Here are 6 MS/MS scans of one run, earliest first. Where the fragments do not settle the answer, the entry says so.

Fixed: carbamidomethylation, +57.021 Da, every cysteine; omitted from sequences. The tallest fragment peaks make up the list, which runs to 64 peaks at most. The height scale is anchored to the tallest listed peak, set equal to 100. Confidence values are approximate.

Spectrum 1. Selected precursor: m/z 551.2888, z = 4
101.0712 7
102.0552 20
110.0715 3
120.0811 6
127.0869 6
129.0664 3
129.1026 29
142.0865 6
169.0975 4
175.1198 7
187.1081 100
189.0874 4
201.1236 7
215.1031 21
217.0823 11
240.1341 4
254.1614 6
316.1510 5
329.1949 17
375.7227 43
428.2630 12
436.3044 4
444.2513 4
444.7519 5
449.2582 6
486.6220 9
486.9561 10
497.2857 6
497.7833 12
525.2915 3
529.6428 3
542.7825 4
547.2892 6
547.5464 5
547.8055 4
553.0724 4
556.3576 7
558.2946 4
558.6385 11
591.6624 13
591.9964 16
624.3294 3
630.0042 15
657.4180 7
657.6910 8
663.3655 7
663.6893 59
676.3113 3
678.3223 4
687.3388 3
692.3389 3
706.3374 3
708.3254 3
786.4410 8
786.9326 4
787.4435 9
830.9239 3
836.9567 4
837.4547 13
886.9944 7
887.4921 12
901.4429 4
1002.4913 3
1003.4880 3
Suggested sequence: DVTDVTGDRGVTVTETKVPGR, 0.90
PTMs: none | Monoisotopic mass: 2201.1288 Da | Bonds covered: 9 of 20
Peak annotations:
101.0712 7 ?
102.0552 20 immonium E
110.0715 3 ?
120.0811 6 ?
127.0869 6 ?
129.0664 3 ?
129.1026 29 ?
142.0865 6 ?
169.0975 4 ?
175.1198 7 y(1)
187.1081 100 a(2)
189.0874 4 ?
201.1236 7 ?
215.1031 21 b(2)
217.0823 11 ?
240.1341 4 ?
254.1614 6 ?
316.1510 5 b(3)
329.1949 17 y(3)
375.7227 43 ?
428.2630 12 y(4)
436.3044 4 ?
444.2513 4 y(8)²⁺
444.7519 5 ?
449.2582 6 ?
486.6220 9 ?
486.9561 10 ?
497.2857 6 ?
497.7833 12 ?
525.2915 3 ?
529.6428 3 ?
542.7825 4 ?
547.2892 6 ?
547.5464 5 ?
547.8055 4 ?
553.0724 4 ?
556.3576 7 y(5)
558.2946 4 ?
558.6385 11 ?
591.6624 13 ?
591.9964 16 ?
624.3294 3 ?
630.0042 15 ?
657.4180 7 ?
657.6910 8 ?
663.3655 7 ?
663.6893 59 ?
676.3113 3 ?
678.3223 4 ?
687.3388 3 ?
692.3389 3 ?
706.3374 3 ?
708.3254 3 ?
786.4410 8 y(7)
786.9326 4 ?
787.4435 9 ?
830.9239 3 ?
836.9567 4 y(16)²⁺
837.4547 13 ?
886.9944 7 ?
887.4921 12 y(8)
901.4429 4 ?
1002.4913 3 ?
1003.4880 3 ?

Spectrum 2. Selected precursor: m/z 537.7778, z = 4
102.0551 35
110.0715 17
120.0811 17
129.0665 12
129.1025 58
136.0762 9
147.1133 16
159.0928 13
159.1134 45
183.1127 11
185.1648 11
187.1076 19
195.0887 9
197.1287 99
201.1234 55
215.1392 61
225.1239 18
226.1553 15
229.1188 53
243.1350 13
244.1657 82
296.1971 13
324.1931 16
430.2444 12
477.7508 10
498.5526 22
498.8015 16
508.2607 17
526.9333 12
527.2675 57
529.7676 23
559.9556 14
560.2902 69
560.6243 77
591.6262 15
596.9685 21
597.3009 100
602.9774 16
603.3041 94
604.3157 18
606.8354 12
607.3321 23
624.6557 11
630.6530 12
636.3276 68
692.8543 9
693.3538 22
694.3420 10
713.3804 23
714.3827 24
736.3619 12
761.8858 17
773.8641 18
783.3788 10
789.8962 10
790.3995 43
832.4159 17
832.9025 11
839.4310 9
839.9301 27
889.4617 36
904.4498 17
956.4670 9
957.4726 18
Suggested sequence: ELVEVGHGDKKNEPWWPK, 0.99
PTMs: none | Monoisotopic mass: 2147.0800 Da | Bonds covered: 11 of 17
Peak annotations:
102.0551 35 a(1)
110.0715 17 immonium H
120.0811 17 ?
129.0665 12 ?
129.1025 58 y(1)-H2O
136.0762 9 ?
147.1133 16 y(1)
159.0928 13 immonium W
159.1134 45 ?
183.1127 11 ?
185.1648 11 ?
187.1076 19 ?
195.0887 9 ?
197.1287 99 ?
201.1234 55 ?
215.1392 61 a(2)
225.1239 18 b(2)-H2O
226.1553 15 y(2)-H2O
229.1188 53 ?
243.1350 13 b(2)
244.1657 82 y(2)
296.1971 13 ?
324.1931 16 b(3)-H2O
430.2444 12 y(3)
477.7508 10 ?
498.5526 22 ?
498.8015 16 ?
508.2607 17 ?
526.9333 12 y(13)³⁺
527.2675 57 ?
529.7676 23 ?
559.9556 14 y(14)³⁺
560.2902 69 ?
560.6243 77 ?
591.6262 15 ?
596.9685 21 ?
597.3009 100 ?
602.9774 16 y(15)³⁺
603.3041 94 ?
604.3157 18 ?
606.8354 12 y(9)²⁺
607.3321 23 ?
624.6557 11 ?
630.6530 12 ?
636.3276 68 ?
692.8543 9 y(11)²⁺
693.3538 22 ?
694.3420 10 ?
713.3804 23 y(5)
714.3827 24 ?
736.3619 12 ?
761.8858 17 ?
773.8641 18 ?
783.3788 10 ?
789.8962 10 y(13)²⁺
790.3995 43 ?
832.4159 17 ?
832.9025 11 ?
839.4310 9 y(14)²⁺
839.9301 27 ?
889.4617 36 ?
904.4498 17 ?
956.4670 9 y(7)
957.4726 18 ?

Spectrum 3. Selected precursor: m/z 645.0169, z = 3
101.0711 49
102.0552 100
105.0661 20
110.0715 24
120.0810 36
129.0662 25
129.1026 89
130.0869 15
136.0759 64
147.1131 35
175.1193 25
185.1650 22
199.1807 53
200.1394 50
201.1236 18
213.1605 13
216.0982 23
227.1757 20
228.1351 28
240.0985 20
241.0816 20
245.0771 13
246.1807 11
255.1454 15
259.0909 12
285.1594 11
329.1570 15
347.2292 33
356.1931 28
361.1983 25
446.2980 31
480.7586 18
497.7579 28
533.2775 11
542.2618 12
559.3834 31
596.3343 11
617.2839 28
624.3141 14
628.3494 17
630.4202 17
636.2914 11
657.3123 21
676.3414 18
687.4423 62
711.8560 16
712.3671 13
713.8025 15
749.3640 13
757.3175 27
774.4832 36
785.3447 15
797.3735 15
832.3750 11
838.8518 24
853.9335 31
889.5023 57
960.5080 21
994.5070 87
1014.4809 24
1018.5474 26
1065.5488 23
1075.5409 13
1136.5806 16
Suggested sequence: ILGGGLASGAAAPSDVHNLGR, 0.45; or ILGGGLASGAAAPSDVHNIGR, 0.45
Peak annotations (first sequence):
101.0711 49 ?
102.0552 100 ?
105.0661 20 ?
110.0715 24 immonium H
120.0810 36 ?
129.0662 25 ?
129.1026 89 ?
130.0869 15 ?
136.0759 64 ?
147.1131 35 ?
175.1193 25 y(1)
185.1650 22 ?
199.1807 53 a(2)
200.1394 50 ?
201.1236 18 ?
213.1605 13 ?
216.0982 23 internal-ASG
227.1757 20 b(2)
228.1351 28 ?
240.0985 20 ?
241.0816 20 ?
245.0771 13 ?
246.1807 11 ?
255.1454 15 ?
259.0909 12 ?
285.1594 11 ?
329.1570 15 ?
347.2292 33 ?
356.1931 28 ?
361.1983 25 ?
446.2980 31 ?
480.7586 18 ?
497.7579 28 y(9)²⁺
533.2775 11 y(10)²⁺
542.2618 12 ?
559.3834 31 ?
596.3343 11 y(5)
617.2839 28 ?
624.3141 14 y(13)-NH3²⁺
628.3494 17 ?
630.4202 17 ?
636.2914 11 ?
657.3123 21 ?
676.3414 18 y(14)²⁺
687.4423 62 ?
711.8560 16 y(15)²⁺
712.3671 13 ?
713.8025 15 ?
749.3640 13 ?
757.3175 27 ?
774.4832 36 ?
785.3447 15 ?
797.3735 15 ?
832.3750 11 ?
838.8518 24 ?
853.9335 31 y(19)²⁺
889.5023 57 ?
960.5080 21 ?
994.5070 87 y(9)
1014.4809 24 ?
1018.5474 26 ?
1065.5488 23 y(10)
1075.5409 13 ?
1136.5806 16 y(11)
Another precursor seems to contribute: NLQGENEEEDSGAIVTVK (3+, m/z 644.64): 147.11 is y(1), 228.14 is b(2), 246.18 is y(2), 347.23 is y(3), 356.19 is b(3), 446.30 is y(4), 542.26 is b(5), 559.38 is y(5), 630.42 is y(6), 687.44 is y(7), 785.34 is b(7), 889.50 is y(9), 1018.55 is y(10)

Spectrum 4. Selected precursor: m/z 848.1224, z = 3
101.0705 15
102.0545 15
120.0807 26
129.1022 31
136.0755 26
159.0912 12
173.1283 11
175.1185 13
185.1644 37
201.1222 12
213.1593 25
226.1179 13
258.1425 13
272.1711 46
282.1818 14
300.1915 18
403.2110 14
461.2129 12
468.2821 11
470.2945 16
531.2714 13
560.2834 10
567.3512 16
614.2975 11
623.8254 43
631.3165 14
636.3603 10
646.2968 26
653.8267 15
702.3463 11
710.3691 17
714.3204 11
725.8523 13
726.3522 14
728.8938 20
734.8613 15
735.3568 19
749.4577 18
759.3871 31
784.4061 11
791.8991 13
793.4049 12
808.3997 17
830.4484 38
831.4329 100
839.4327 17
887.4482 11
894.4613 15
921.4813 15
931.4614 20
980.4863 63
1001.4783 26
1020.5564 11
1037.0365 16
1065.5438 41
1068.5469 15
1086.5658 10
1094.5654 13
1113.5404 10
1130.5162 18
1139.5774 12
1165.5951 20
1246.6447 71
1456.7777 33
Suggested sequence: VISLGIGDTTEPIPEVITDAMSKR, 0.99
PTMs: none | Monoisotopic mass: 2541.3360 Da | Bonds covered: 12 of 23
Peak annotations:
101.0705 15 ?
102.0545 15 immonium E
120.0807 26 ?
129.1022 31 ?
136.0755 26 ?
159.0912 12 ?
173.1283 11 internal-IS-CO
175.1185 13 y(1)
185.1644 37 a(2)
201.1222 12 internal-IS
213.1593 25 b(2)
226.1179 13 ?
258.1425 13 internal-SLG
272.1711 46 ?
282.1818 14 b(3)-H2O
300.1915 18 b(3)
403.2110 14 ?
461.2129 12 ?
468.2821 11 ?
470.2945 16 b(5)
531.2714 13 ?
560.2834 10 ?
567.3512 16 ?
614.2975 11 ?
623.8254 43 y(11)²⁺
631.3165 14 ?
636.3603 10 ?
646.2968 26 ?
653.8267 15 ?
702.3463 11 ?
710.3691 17 ?
714.3204 11 ?
725.8523 13 ?
726.3522 14 ?
728.8938 20 y(13)²⁺
734.8613 15 ?
735.3568 19 ?
749.4577 18 ?
759.3871 31 ?
784.4061 11 y(14)-H2O²⁺
791.8991 13 ?
793.4049 12 ?
808.3997 17 y(7)
830.4484 38 ?
831.4329 100 ?
839.4327 17 ?
887.4482 11 ?
894.4613 15 y(16)²⁺
921.4813 15 y(8)
931.4614 20 ?
980.4863 63 y(18)²⁺
1001.4783 26 ?
1020.5564 11 y(9)
1037.0365 16 y(19)²⁺
1065.5438 41 y(20)²⁺
1068.5469 15 b(11)-H2O
1086.5658 10 b(11)
1094.5654 13 ?
1113.5404 10 ?
1130.5162 18 ?
1139.5774 12 ?
1165.5951 20 y(22)²⁺
1246.6447 71 y(11)
1456.7777 33 y(13)

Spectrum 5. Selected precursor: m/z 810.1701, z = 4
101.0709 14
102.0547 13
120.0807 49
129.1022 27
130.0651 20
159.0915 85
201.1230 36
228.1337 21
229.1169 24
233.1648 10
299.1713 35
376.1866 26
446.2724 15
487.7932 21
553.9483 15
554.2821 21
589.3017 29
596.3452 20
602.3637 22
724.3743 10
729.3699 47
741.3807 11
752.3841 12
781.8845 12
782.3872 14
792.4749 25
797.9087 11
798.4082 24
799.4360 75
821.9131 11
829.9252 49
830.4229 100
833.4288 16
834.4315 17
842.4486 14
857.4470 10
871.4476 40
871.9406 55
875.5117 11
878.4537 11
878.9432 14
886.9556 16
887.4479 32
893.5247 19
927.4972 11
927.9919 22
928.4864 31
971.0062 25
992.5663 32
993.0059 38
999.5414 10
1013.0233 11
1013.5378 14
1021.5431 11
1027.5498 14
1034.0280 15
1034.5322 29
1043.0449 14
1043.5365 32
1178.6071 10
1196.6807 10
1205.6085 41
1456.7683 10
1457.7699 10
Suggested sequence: [+42.0106]-AAAARPLVTVQALDGDMATDASATVPIPDVMK, 0.60
Peak annotations:
101.0709 14 immonium Q
102.0547 13 ?
120.0807 49 ?
129.1022 27 y(1)-H2O
130.0651 20 ?
159.0915 85 ?
201.1230 36 ?
228.1337 21 a(3)
229.1169 24 ?
233.1648 10 ?
299.1713 35 ?
376.1866 26 ?
446.2724 15 ?
487.7932 21 b(10)-H2O²⁺
553.9483 15 ?
554.2821 21 ?
589.3017 29 y(5)
596.3452 20 b(12)²⁺
602.3637 22 ?
724.3743 10 ?
729.3699 47 ?
741.3807 11 ?
752.3841 12 ?
781.8845 12 ?
782.3872 14 ?
792.4749 25 b(8)
797.9087 11 ?
798.4082 24 ?
799.4360 75 y(7)
821.9131 11 ?
829.9252 49 ?
830.4229 100 ?
833.4288 16 ?
834.4315 17 ?
842.4486 14 ?
857.4470 10 ?
871.4476 40 ?
871.9406 55 ?
875.5117 11 b(9)-H2O
878.4537 11 ?
878.9432 14 ?
886.9556 16 ?
887.4479 32 ?
893.5247 19 b(9)
927.4972 11 ?
927.9919 22 ?
928.4864 31 ?
971.0062 25 ?
992.5663 32 ?
993.0059 38 ?
999.5414 10 y(9)
1013.0233 11 ?
1013.5378 14 ?
1021.5431 11 ?
1027.5498 14 ?
1034.0280 15 ?
1034.5322 29 ?
1043.0449 14 ?
1043.5365 32 ?
1178.6071 10 ?
1196.6807 10 ?
1205.6085 41 ?
1456.7683 10 ?
1457.7699 10 ?
Another precursor seems to contribute: LNALKPDNRIESEGGFIETWNPNNKPFQCAGVALSR (5+, m/z 809.41): 299.17 is b(3), 446.27 is y(4), 602.36 is y(6), 833.43 is y(8), 1205.61 is y(11)

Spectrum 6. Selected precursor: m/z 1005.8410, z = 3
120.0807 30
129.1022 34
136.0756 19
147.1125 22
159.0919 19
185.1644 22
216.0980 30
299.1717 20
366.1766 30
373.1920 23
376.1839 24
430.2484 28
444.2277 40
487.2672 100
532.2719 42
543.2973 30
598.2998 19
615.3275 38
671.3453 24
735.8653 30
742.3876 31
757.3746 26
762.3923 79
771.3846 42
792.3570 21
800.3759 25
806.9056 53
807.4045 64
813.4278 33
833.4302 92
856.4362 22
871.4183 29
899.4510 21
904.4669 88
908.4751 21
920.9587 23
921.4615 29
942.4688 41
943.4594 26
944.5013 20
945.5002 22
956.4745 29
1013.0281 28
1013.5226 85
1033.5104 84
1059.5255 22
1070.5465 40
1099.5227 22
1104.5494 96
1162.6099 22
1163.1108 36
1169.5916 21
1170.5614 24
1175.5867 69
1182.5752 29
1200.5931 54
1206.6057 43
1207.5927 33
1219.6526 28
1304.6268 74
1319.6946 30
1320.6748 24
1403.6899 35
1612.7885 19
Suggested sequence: LGYGEQGSPPTIPGGATLIFDAELVGVNDK, 0.90
PTMs: none | Monoisotopic mass: 3014.5237 Da | Bonds covered: 9 of 29
Peak annotations:
120.0807 30 immonium F
129.1022 34 y(1)-H2O
136.0756 19 immonium Y
147.1125 22 y(1)
159.0919 19 ?
185.1644 22 ?
216.0980 30 ?
299.1717 20 ?
366.1766 30 ?
373.1920 23 b(4)-H2O
376.1839 24 y(3)
430.2484 28 ?
444.2277 40 ?
487.2672 100 ?
532.2719 42 y(5)
543.2973 30 ?
598.2998 19 ?
615.3275 38 ?
671.3453 24 ?
735.8653 30 ?
742.3876 31 ?
757.3746 26 ?
762.3923 79 ?
771.3846 42 ?
792.3570 21 b(8)
800.3759 25 ?
806.9056 53 ?
807.4045 64 ?
813.4278 33 ?
833.4302 92 ?
856.4362 22 y(8)-NH3
871.4183 29 ?
899.4510 21 ?
904.4669 88 ?
908.4751 21 y(18)²⁺
920.9587 23 ?
921.4615 29 ?
942.4688 41 ?
943.4594 26 ?
944.5013 20 y(9)
945.5002 22 y(9) isotope
956.4745 29 ?
1013.0281 28 ?
1013.5226 85 ?
1033.5104 84 ?
1059.5255 22 y(10)
1070.5465 40 ?
1099.5227 22 ?
1104.5494 96 ?
1162.6099 22 ?
1163.1108 36 ?
1169.5916 21 ?
1170.5614 24 ?
1175.5867 69 ?
1182.5752 29 b(12)-H2O
1200.5931 54 b(12)
1206.6057 43 y(11)
1207.5927 33 ?
1219.6526 28 ?
1304.6268 74 ?
1319.6946 30 y(12)
1320.6748 24 ?
1403.6899 35 ?
1612.7885 19 ?

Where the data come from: Metaproteomic survey of 17 fermented foods, each analysed in triplicate, to measure how much microbial protein contributes to the food proteome. This subset holds three tempeh runs. Digestion enzyme: trypsin. The instrument was Orbitrap Exploris 480, and the fragmentation method was HCD.